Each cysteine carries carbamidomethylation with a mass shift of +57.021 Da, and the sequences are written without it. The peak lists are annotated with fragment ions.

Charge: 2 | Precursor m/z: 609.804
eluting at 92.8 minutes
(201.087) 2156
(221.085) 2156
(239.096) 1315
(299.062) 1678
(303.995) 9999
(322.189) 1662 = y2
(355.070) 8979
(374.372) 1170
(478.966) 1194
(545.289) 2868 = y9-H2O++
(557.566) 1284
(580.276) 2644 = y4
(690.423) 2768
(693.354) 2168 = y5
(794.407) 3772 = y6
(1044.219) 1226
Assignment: [-17.0265]-QIAETLEEFR, probable
Formula: C54H83N13O19
Explained intensity: 28%
From protein: hexokinase (hk1, Q7ZUM3)
Organism: Danio rerio
Observed mass: 1217.593 Da

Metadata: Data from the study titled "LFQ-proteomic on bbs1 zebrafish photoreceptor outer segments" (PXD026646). Material from Danio rerio was analysed. The sample: material: photoreceptor outer segments (retina); genotype: bbs1 knockout; time: adult, 5 months; extract: sucrose gradient enriched outer segments. The protease here was trypsin. Data were collected with HCD fragmentation on Q Exactive HF.